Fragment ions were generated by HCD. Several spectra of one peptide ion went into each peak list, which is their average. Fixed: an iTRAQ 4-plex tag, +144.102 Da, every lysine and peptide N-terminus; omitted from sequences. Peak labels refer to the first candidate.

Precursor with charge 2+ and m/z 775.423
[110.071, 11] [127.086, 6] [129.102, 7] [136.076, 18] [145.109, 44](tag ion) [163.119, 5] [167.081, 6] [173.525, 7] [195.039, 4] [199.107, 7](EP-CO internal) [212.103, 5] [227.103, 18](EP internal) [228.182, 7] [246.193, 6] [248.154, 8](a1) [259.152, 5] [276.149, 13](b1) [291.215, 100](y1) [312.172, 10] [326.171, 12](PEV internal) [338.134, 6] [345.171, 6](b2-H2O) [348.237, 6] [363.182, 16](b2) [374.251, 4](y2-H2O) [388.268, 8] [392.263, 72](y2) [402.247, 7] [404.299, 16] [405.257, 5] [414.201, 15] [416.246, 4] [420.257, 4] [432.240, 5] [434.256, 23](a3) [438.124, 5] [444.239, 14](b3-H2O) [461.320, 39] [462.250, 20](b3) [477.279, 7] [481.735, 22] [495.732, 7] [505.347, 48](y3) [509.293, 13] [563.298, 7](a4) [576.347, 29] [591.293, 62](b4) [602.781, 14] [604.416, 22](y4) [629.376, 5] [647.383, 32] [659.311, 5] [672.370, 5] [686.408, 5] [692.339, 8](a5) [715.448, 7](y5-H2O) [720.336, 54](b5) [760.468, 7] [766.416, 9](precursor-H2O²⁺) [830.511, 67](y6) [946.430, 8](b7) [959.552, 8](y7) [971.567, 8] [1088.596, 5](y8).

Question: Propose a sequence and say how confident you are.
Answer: MSVEEPEVLTK
How sure: 99%
Alternatives: none found

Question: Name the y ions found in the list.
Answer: y1, y2, y3, y4, y6, y7 and y8.

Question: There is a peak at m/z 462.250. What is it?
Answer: The ion observed at m/z 462.250 is b3. It represents the first 3 residues (MSV), charge 1+.

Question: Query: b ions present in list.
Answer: b1, b2, b3, b4, b5 and b7.